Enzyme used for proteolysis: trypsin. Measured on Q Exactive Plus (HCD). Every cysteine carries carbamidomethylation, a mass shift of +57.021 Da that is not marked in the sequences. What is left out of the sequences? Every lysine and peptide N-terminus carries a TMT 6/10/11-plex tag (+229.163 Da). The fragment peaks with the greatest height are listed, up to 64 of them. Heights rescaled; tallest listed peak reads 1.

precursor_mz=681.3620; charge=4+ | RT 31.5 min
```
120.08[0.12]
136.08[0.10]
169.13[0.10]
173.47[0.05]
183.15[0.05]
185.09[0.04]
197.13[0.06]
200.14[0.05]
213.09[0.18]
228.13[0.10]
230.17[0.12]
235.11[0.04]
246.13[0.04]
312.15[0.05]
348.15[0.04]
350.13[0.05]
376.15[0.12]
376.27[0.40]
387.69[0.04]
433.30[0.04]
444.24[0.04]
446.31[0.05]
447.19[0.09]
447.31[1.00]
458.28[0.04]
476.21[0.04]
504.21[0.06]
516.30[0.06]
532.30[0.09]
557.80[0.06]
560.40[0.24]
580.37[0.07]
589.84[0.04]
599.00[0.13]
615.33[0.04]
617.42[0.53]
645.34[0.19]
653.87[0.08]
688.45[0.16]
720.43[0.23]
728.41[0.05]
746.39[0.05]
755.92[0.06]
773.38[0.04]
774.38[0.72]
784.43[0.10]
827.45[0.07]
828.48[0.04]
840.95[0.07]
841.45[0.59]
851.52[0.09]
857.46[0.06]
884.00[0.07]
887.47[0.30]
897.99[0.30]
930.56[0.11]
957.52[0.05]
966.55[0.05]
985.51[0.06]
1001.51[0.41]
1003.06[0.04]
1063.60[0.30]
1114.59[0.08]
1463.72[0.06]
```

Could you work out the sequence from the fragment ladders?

With m/z 681.3620 and charge 4+, the precursor has a neutral mass of 2721.419 Da.

y ladder, starting at 19.018 for water plus a proton, read from the C-terminus:
y1 376.27: +357.25 = K(+229.16)
y2 447.31: +71.04 = A
y3 560.40: +113.09 = L/I
y4 617.42: +57.02 = G
y5 688.45: +71.03 = A
y6 851.52: +163.07 = Y
y7 966.55: +115.03 = D
y8 1063.60: +97.05 = P
How far from the last y ion to MH+? 1658.83 = residues not identified by this step

With a proton (1.007) as the starting point, the b ladder from the N-terminus reads:
b? 516.30: +515.29 = residues not identified by this step
b? 645.34: +129.04 = E
b? 774.38: +129.04 = E
b? 887.47: +113.09 = L/I
b? 1001.51: +114.04 = N
b? 1114.59: +113.08 = L/I
b? 1463.72: +349.13 = possibly W + Y

Across the two ladders, b 1463.72 to the complement of y 1063.60: 196.11 = possibly P + V

These steps get as far as <gap 515.29>EELNL<gap 349.13><gap 196.11>PDYAGLAK, leaving the gaps open. Each L may be isoleucine.

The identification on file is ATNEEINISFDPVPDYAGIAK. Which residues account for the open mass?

515.29 Da is (tmt)-ATN, whose residues add up to 515.291.
349.13 Da is SFD, whose residues add up to 349.127.
196.11 Da is PV, whose residues add up to 196.121.
Calculated mass 2721.427 Da; observed 2721.419 Da.

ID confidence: 99%
Peak identities:
ion	m/z
F immonium	120.08
Y immonium	136.08
PV-CO internal	169.13
DP-CO internal	185.09
PV internal	197.13
IN-CO internal	200.14
DP internal	213.09
IN internal	228.13
cleaved tag	230.17
SF internal	235.11
DPV internal	312.15
SFD internal	350.13
PDY internal	376.15
y1	376.27
SFDP internal	447.19
y2	447.31
PDYAG internal	504.21
b3	516.30
y8++	532.30
y3	560.40
y4	617.42
b4	645.34
y5	688.45
a5	746.39
b5	774.38
y6	851.52
b6	887.47
y7	966.55
b7	1001.51
y8	1063.60
b8	1114.59
b11	1463.72